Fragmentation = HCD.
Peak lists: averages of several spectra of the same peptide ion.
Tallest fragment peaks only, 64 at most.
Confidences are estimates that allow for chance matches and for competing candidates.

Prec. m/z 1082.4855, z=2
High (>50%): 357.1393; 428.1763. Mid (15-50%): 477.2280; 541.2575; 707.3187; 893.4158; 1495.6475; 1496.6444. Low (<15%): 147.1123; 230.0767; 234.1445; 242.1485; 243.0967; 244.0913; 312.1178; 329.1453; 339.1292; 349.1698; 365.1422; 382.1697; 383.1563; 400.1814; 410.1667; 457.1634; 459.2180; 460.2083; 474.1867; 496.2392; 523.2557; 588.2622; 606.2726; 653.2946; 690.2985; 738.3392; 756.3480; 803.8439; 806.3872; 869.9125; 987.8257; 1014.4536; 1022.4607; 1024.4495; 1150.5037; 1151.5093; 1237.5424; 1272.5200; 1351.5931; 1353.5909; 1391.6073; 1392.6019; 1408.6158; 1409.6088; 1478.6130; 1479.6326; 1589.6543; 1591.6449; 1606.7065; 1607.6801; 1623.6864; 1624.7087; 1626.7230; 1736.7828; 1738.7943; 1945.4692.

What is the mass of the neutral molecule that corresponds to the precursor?
Neutral mass = 2 × (m/z − 1.00728) = 2162.956 Da.

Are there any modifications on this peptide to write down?
Yes. Reportable: formylation on V1.

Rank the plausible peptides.
V[+27.9949]DNALQSGNSQESVTEQDSK (prob. 99%)

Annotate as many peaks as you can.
{"y1": 147.1123, "y2": 234.1445, "y3": 349.1698, "y4": 477.2280, "y5": 606.2726, "y6": 707.3187, "y7": 806.3872, "y8": 893.4158, "y9": 1022.4607, "y11": 1237.5424, "y12": 1351.5931, "y13": 1408.6158, "y14": 1495.6475, "y15": 1623.6864, "y16": 1736.7828, "b2": 243.0967, "b3": 357.1393, "b4": 428.1763, "b5": 541.2575, "b7": 756.3480, "b10": 1014.4536, "y4-18": 459.2180, "y4-17": 460.2083, "y5-18": 588.2622, "y6-17": 690.2985, "y14-17": 1478.6130, "y15-17^2": 803.8439, "b3-18": 339.1292, "b4-18": 410.1667, "b5-18": 523.2557, "b7-18": 738.3392, "a3": 329.1453, "a4": 400.1814, "int(DN)": 230.0767, "int(LQ)": 242.1485, "int(QD)": 244.0913, "int(TEQD)": 474.1867, "y13 13C": 1409.6088, "y14-17 13C": 1479.6326, "y14 13C": 1496.6444, "y15 13C": 1624.7087}

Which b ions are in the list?
b2, b3, b4, b5, b7 and b10.